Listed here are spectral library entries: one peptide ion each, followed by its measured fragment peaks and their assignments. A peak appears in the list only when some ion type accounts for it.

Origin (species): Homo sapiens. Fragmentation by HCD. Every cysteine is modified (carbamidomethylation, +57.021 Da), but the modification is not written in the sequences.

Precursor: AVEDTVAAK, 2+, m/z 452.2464
129.104 / 6 y1-H2O+,
130.088 / 3 y1-NH3+,
143.120 / 88 a2+,
147.115 / 6 y1+,
171.115 / 31 b2+,
200.141 / 1 y2-H2O+,
201.126 / 6 y2-NH3+,
217.085 / 1 internal-DT,
218.152 / 10 y2+,
229.121 / 4 internal-VE,
245.079 / 1 internal-ED,
289.190 / 21 y3+,
298.143 / 1 internal-DTV-H2O,
316.153 / 2 internal-DTV,
328.117 / 4 internal-EDT-H2O,
346.129 / 4 internal-EDT,
387.193 / 4 internal-DTVA,
388.259 / 6 y4+,
445.199 / 3 internal-VEDT,
489.309 / 11 y5+,
498.225 / 7 b5-H2O+,
516.237 / 5 b5+,
604.336 / 26 y6+,
715.369 / 13 y7-H2O+,
733.380 / 100 y7+,
832.449 / 4 y8+
Certainty: confident

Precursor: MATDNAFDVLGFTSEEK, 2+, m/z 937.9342
104.053 / 19 immonium M,
120.081 / 8 immonium F,
129.103 / 8 y1-H2O+,
147.113 / 13 y1+,
173.093 / 6 internal-AT,
175.091 / 41 a2+,
186.089 / 6 internal-NA,
203.086 / 41 b2+,
217.083 / 13 internal-TD,
230.078 / 12 internal-DN,
258.146 / 16 y2-H2O+,
276.157 / 24 y2+,
301.116 / 12 internal-DNA,
304.134 / 17 b3+,
313.116 / 6 internal-TDN-H2O,
331.126 / 17 internal-TDN,
334.141 / 6 internal-AFD,
362.173 / 6 internal-FDV,
387.189 / 12 y3-H2O+,
401.150 / 8 b4-H2O+,
402.164 / 17 internal-ATDN,
405.199 / 11 y3+,
419.161 / 15 b4+,
433.210 / 6 internal-AFDV,
448.184 / 6 internal-DNAF,
492.232 / 43 y4+,
516.178 / 30 b5-NH3+,
586.230 / 5 b6-H2O+,
587.215 / 18 b6-NH3+,
593.280 / 49 y5+,
604.242 / 13 b6+,
740.351 / 27 y6+,
779.362 / 8 y7-H2O+,
797.372 / 100 y7+,
866.340 / 5 b8+,
892.446 / 8 y8-H2O+,
910.457 / 73 y8+,
1009.525 / 37 y9+,
1124.552 / 57 y10+,
1271.621 / 54 y11+,
1342.661 / 20 y12+,
1456.706 / 6 y13+
Certainty: confident

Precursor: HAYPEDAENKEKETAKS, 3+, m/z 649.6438
102.054 / 9 immonium E,
110.071 / 73 immonium H,
181.108 / 34 a2+,
200.138 / 13 internal-AK,
209.102 / 100 b2+,
234.144 / 31 y2+,
305.180 / 6 y3+,
354.155 / 29 b3-H2O+,
372.165 / 57 b3+,
406.228 / 6 y4+,
460.750 / 5 y8++,
517.776 / 14 y9++,
535.272 / 5 y5+,
598.258 / 7 b5+,
617.816 / 23 y11++,
643.635 / 25 precursor-H2O+++,
643.966 / 45 precursor-NH3+++,
663.366 / 12 y6+,
675.325 / 5 y12++,
706.823 / 5 b12++,
713.286 / 29 b6+,
739.847 / 4 y13++,
771.352 / 8 b13++,
779.370 / 5 y14-H2O++,
779.861 / 10 y14-NH3++,
784.320 / 17 b7+,
788.376 / 69 y14++,
792.407 / 17 y7+,
821.873 / 8 b14++,
848.381 / 10 b15-H2O++,
857.386 / 36 b15++,
860.898 / 7 y15-H2O++,
861.397 / 11 y15-NH3++,
869.907 / 58 y15++,
896.918 / 5 y16-NH3++,
905.426 / 32 y16++,
913.362 / 22 b8+,
1027.407 / 6 b9+,
1034.546 / 10 y9+,
1163.583 / 6 y10+
Certainty: probable